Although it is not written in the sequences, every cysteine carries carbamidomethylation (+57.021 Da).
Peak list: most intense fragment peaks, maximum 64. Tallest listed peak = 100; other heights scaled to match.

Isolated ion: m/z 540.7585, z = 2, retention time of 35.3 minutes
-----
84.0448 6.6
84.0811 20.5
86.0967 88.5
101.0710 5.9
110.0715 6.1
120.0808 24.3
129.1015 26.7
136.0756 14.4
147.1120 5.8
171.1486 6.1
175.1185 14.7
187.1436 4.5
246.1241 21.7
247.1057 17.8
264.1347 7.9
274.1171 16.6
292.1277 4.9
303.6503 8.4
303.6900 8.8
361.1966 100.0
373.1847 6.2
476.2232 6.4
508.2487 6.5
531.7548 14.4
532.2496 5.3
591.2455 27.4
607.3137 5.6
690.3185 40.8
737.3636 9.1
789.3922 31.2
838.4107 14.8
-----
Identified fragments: 361.1966: y2; 690.3185: y5; 789.3922: y6; 591.2455: y4; 274.1171: b2-H2O; 175.1185: y1; 136.0756: Imm-Y; 531.7548: precursor-H2O++; 264.1347: a2; 84.0448: Imm-Q-NH3; 476.2232: y3; 373.1847: b3-H2O; 101.0710: a1; 292.1277: b2
Proposed sequence: QYVVDDWR (prob. 99%)
Modifications: none
Elemental formula: C49H69N13O15
Mass error: -1.1 ppm
Cleavages seen: 6 of 7
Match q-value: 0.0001
Residues the ladder does not order: Q1-Y2

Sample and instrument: The biological source of the sample is Burkholderia sp. H5.7(2011). Proteins were digested with trypsin. Data acquired on Q Exactive.